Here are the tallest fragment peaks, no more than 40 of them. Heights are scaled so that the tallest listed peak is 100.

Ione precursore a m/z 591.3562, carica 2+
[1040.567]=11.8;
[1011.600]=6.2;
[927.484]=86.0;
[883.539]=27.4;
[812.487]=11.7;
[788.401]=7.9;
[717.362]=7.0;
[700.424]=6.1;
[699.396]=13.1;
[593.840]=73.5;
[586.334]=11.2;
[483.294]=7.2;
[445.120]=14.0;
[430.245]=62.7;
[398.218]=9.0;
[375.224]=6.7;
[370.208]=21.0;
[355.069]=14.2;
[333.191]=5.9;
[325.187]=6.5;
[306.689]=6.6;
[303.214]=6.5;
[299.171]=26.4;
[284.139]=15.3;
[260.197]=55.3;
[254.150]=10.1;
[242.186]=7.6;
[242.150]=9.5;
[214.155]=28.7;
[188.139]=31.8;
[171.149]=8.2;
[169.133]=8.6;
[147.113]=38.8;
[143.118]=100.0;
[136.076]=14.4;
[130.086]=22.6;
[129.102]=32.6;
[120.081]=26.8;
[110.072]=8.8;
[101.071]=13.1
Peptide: [+57.0215]-LQAILGVPWK
Certainty: 0.90
Elemental formula: C57H92N14O13 | Monoisotopic mass: 1180.6968 Da | Precursor mass error: +0.9 ppm | Intensity explained: 44% | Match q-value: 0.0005 | Organism: Homo sapiens | Precursor neutral mass: 1180.698 Da | Residues the ladder does not order: G6-V7
Ion assignments: 101.071 = immonium Q, 129.102 = y_1-H2O, 130.086 = y_1-NH3, 143.118 = a_1, 147.113 = y_1, 254.150 = internal GVP, 299.171 = b_2, 333.191 = y_2, 370.208 = b_3, 430.245 = y_3, 483.294 = b_4, 586.334 = y_5, 883.539 = y_8, 1011.600 = y_9

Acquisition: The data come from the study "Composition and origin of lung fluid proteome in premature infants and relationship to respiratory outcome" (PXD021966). Organism: Homo sapiens. Global proteomics of tracheal aspirate and plasma from intubated extremely premature infants with lung injury, to find the composition and origin of lung fluid proteins and candidate biomarkers of later respiratory outcome. This deposit contains tracheal aspirate and plasma runs from different infants. Sample details: material: blood plasma; clinical group: intubated premature infant with lung injury. Digestion: trypsin. Acquisition details: instrument Q Exactive, fragmentation HCD.